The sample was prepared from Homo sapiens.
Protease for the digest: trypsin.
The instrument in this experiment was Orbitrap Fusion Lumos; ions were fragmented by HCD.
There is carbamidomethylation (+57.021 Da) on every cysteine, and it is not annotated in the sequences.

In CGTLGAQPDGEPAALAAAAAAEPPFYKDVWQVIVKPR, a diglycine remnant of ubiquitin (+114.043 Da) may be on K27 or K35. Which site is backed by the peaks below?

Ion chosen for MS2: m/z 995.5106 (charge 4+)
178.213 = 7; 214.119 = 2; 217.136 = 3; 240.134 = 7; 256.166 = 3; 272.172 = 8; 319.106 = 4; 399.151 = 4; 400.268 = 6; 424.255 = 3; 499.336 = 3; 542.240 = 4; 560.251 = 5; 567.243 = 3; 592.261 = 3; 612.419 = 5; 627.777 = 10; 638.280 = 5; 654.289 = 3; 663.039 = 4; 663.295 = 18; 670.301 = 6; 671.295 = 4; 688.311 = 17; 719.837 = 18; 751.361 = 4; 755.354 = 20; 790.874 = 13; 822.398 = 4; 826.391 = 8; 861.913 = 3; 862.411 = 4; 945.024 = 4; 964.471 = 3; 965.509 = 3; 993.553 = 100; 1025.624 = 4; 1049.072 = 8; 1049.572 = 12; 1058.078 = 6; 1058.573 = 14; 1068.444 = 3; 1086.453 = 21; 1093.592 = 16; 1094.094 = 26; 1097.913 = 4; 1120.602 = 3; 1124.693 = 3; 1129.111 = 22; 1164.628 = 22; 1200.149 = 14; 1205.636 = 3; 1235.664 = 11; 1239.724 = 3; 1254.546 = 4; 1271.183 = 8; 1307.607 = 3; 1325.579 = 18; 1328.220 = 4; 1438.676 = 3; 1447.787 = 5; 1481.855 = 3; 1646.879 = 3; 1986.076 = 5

Position of the modification: K27. Written out: CGTLGAQPDGEPAALAAAAAAEPPFYK[GG]DVWQVIVKPR. Ion(s) y3+ at 400.268, y5+ at 612.419 and y8+ at 1025.624: match for K27, no match for K35.

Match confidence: very high, 99%
Identified fragments:
m/z 214.119: internal AAA
m/z 240.134: internal PAA
m/z 256.166: internal AAL
m/z 272.172: y2+
m/z 319.106: b3+
m/z 399.151: internal PDGE
m/z 400.268: y3+
m/z 424.255: internal PAALA
m/z 499.336: y4+
m/z 542.240: b6-H2O+
m/z 560.251: b6+
m/z 567.243: internal PDGEPA
m/z 612.419: y5+
m/z 670.301: b7-H2O+
m/z 688.311: b7+
m/z 862.411: internal PPFYK[GG]D
m/z 945.024: y14++
m/z 993.553: y15++
m/z 1025.624: y8+
m/z 1049.072: y16-H2O++
m/z 1049.572: y16-NH3++
m/z 1058.078: y16++
m/z 1058.573: y16++ iso1
m/z 1068.444: b11-H2O+
m/z 1086.453: b11+
m/z 1093.592: y17++
m/z 1094.094: y17++ iso1
m/z 1097.913: y30+++
m/z 1120.602: y18-NH3++
m/z 1124.693: y9+
m/z 1129.111: y18++
m/z 1164.628: y19++
m/z 1200.149: y20++
m/z 1235.664: y21++
m/z 1239.724: y10+
m/z 1254.546: b13+
m/z 1271.183: y22++
m/z 1325.579: b14+
m/z 1438.676: b15+
m/z 1481.855: y11+
m/z 1986.076: y15+